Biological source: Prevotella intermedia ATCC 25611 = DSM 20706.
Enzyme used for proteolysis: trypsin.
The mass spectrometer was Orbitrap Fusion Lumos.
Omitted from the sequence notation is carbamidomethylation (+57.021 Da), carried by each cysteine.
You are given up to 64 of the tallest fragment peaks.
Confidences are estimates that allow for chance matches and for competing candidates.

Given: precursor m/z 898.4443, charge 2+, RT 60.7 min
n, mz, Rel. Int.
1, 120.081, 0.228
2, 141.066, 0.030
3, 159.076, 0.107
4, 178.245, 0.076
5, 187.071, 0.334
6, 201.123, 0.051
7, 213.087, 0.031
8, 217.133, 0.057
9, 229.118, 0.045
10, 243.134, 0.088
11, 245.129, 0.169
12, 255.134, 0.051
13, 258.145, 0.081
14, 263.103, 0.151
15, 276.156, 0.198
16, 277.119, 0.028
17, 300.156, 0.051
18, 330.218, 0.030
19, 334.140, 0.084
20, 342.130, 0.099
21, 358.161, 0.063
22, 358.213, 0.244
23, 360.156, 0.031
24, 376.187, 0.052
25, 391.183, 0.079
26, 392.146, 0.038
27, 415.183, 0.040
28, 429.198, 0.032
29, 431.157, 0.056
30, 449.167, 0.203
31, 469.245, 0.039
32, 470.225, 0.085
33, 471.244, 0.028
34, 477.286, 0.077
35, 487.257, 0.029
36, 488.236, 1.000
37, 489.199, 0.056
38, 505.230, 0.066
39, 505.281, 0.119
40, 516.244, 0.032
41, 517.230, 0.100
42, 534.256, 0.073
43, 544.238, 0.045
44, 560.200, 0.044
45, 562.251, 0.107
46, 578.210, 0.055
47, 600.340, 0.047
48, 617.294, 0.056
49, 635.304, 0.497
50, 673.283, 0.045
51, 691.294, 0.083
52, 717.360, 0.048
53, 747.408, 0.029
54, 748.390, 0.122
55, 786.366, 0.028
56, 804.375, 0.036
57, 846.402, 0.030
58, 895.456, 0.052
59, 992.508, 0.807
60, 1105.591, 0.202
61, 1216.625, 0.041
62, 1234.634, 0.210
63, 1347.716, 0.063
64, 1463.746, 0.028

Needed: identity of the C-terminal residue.
Residue: lysine (K).

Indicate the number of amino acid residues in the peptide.
15 residues.

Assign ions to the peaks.
y2 +EK at 276.16 | y3 +D at 391.18 | y4 +P at 488.24 | y5 +F at 635.30 | y6 +I at 748.39 | y7 +F at 895.46 | y8 +P at 992.51 | y9 +L at 1105.59 | y10 +E at 1234.63 | y11 +I at 1347.72 | b2 +GE at 187.07 | b3 +F at 334.14 | b4 +D at 449.17 | b5 +I at 562.25 | b6 +E at 691.29 | b7 +L at 804.38 | y2-H2O at 258.15 | y4-H2O at 470.23 | y5-H2O at 617.29 | y10-H2O at 1216.63 | b4-H2O at 431.16 | b5-H2O at 544.24 | b6-H2O at 673.28 | b7-H2O at 786.37 | a2 at 159.08 | a5 at 534.26 | int DI-CO at 201.12 | int PD at 213.09 | int PF-CO at 217.13 | int DI at 229.12 | int IE at 243.13 | int PF at 245.13 | int FD at 263.10 | int EF at 277.12 | int PDE at 342.13 | int DIE at 358.16 | int LPF at 358.21 | int FPD at 360.16 | int FDI at 376.19 | int EFD at 392.15 | int DIEL at 471.24 | int ELPF at 487.26 | int FPDE at 489.20 | int EFDI at 505.23 | int PFIF at 505.28 | int PFIFPD at 717.36 | immonium F at 120.08

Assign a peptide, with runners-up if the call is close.
GEFDIELPFIFPDEK 99%

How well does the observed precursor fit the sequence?
Computed m/z 898.4431, giving +1.4 ppm error.

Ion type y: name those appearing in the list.
y2, y3, y4, y5, y6, y7, y8, y9, y10 and y11.